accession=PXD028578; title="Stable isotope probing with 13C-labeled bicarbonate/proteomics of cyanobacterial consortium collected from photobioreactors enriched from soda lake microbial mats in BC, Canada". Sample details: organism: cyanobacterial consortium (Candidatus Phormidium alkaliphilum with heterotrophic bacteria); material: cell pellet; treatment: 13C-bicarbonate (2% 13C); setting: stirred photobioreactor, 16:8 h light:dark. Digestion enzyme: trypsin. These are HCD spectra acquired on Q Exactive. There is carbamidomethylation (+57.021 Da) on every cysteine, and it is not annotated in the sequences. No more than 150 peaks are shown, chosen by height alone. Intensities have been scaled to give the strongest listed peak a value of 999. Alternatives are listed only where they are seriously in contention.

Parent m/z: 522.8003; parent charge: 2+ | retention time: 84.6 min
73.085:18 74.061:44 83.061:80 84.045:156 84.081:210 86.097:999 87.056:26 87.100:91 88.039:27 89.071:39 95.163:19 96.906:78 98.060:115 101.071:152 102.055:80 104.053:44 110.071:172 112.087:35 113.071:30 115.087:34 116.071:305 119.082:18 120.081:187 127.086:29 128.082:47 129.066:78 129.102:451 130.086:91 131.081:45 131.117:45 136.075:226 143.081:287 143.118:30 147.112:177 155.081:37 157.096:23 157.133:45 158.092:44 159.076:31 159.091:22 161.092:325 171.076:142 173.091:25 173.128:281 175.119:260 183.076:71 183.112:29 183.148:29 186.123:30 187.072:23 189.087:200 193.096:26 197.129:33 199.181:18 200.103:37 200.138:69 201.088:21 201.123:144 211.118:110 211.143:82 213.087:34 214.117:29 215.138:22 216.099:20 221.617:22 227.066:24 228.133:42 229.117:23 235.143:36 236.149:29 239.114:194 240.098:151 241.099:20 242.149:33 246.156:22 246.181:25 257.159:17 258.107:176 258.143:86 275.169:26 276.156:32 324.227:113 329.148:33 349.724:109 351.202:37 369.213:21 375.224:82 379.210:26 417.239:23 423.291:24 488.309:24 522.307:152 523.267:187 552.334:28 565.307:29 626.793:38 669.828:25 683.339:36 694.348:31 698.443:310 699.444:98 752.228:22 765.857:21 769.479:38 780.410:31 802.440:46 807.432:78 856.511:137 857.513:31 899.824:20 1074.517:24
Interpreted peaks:
m/z 147.112: y1 +K
m/z 276.156: y2 +E
m/z 375.224: y3 +V
m/z 488.309: y4 +L
m/z 698.443: y6 +PL
m/z 349.724: y6++
m/z 769.479: y7 +A
m/z 856.511: y8 +S
m/z 189.087: b2 +ST
m/z 129.102: y1-H2O
m/z 130.086: y1-NH3
m/z 258.143: y2-H2O
m/z 171.076: b2-H2O
m/z 258.107: b3-H2O
m/z 329.148: b4-H2O
m/z 161.092: a2
m/z 324.227: int PLL
m/z 369.213: int SAPL
m/z 552.334: int PLLVE
m/z 74.061: T immonium
m/z 84.045: E-H2O immonium
m/z 84.081: K-NH3 immonium
m/z 86.097: L/I immonium
m/z 102.055: E immonium
m/z 87.100: L/I immonium isotope
m/z 699.444: y6 isotope
m/z 857.513: y8 isotope
Best candidate: STSAPLLVEK (0.99)
Formula: C46H81N11O16 | Calculated monoisotopic mass: 1043.5863 Da | Error: -0.2 ppm | Share of listed intensity explained: 45% | Measured neutral mass: 1043.586 Da | Order taken from the database: S1-T2, P5-L6